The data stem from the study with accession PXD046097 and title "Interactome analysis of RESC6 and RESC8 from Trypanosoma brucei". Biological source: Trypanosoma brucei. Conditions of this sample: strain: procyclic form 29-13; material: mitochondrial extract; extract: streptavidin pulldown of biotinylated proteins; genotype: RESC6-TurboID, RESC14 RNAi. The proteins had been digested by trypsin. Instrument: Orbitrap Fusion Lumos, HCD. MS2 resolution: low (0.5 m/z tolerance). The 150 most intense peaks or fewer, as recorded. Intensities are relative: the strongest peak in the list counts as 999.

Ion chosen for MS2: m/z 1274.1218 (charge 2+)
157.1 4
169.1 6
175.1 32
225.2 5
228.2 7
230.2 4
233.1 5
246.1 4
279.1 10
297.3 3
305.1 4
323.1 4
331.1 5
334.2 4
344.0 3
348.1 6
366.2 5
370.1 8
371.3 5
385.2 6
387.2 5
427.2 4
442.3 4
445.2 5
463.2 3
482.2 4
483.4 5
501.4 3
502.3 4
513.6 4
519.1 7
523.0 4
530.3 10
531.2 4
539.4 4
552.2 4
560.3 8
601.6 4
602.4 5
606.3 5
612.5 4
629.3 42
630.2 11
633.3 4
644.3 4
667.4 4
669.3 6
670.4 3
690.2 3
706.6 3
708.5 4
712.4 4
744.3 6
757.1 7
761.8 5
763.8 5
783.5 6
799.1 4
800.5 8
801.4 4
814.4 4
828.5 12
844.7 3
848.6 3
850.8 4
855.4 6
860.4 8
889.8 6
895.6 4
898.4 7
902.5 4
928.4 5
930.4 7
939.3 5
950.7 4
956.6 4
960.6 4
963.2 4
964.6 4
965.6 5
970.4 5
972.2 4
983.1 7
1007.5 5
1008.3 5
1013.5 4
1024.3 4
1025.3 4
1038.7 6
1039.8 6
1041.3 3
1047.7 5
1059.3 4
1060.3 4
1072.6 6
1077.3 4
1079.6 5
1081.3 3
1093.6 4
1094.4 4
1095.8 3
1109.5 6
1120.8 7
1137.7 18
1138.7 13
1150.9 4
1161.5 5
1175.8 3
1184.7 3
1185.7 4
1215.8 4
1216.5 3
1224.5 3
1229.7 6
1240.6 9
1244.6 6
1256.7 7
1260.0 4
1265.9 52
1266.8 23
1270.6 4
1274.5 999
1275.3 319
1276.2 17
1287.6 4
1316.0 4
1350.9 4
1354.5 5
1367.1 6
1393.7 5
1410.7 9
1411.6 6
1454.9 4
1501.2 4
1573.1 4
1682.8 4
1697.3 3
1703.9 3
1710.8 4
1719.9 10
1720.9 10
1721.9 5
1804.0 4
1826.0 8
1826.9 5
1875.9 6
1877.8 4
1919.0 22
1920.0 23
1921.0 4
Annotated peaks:
y5	629.3
y1	175.1
b18 13C	1920.0
b18	1919.0
b11	1137.7
b11 13C	1138.7
b8	828.5
y5 13C	630.2
b4	530.3
y15 13C	1720.9
y15	1719.9
y12	1410.7
a8	800.5
y15++	860.4
y10	1256.7
y8	930.4
y6	744.3
y12 13C	1411.6
b10	1038.7
y7-H2O	855.4
y17	1875.9
y3	387.2
b14	1454.9
b7-NH3	712.4
b17	1804.0
y1-H2O	157.1
y9	1093.6
a4	502.3
b4 13C	531.2
a6	644.3
y4	501.4
Likeliest peptide: RIMEAAGVPIVPGYYGEDQNPDR
Conf.: 99%
Calculated mass: 2546.2224 Da | Error: +2.6 ppm | Cleavages seen: 13 of 22 | Protein: 3-methylcrotonyl-CoA carboxylase, putative (Tb08.10K10.840, Q57YQ4) | Location: 131-153